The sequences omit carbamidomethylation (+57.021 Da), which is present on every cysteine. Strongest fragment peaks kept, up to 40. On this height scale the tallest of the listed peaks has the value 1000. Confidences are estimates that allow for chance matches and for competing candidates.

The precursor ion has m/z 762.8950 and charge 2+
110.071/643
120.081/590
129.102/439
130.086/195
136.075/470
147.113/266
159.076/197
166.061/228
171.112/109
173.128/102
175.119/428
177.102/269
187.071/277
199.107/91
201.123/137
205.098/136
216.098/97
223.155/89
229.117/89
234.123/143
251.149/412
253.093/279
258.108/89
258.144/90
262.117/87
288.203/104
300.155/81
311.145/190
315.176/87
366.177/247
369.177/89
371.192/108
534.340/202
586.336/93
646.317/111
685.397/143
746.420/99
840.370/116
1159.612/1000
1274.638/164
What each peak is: 175.119 y1 +R, 288.203 y2 +I, 534.340 y4 +VF, 746.420 y6 +PD, 1159.612 y10, 1274.638 y11 +D, 251.149 b2 +IH, 366.177 b3 +D, 223.155 a2, 171.112 int. TP-CO, 199.107 int. TP, 216.098 int. SQ, 253.093 int. HD, 110.071 Imm-H, 120.081 Imm-F
Rank 1: IHDPSQTPDVFIR
Match probability: 0.99
PTMs: none | Formula: C68H105N19O21 | Calculated mass: 1523.7732 Da | Mass error: +1.4 ppm | Intensity explained: 52% | Source protein: NSFL1 cofactor p47 (G4VAK6) | Location: 128-140 | Protein's organism: Schistosoma mansoni | Order not shown by the fragments: I1-H2, P4-T7, P8-D9, V10-F11

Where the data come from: Species sampled: Schistosoma mansoni. Sample details: material: male posterior third (back end); time: adult, 45 days after mouse infection; sex: male. Protein cleavage by trypsin.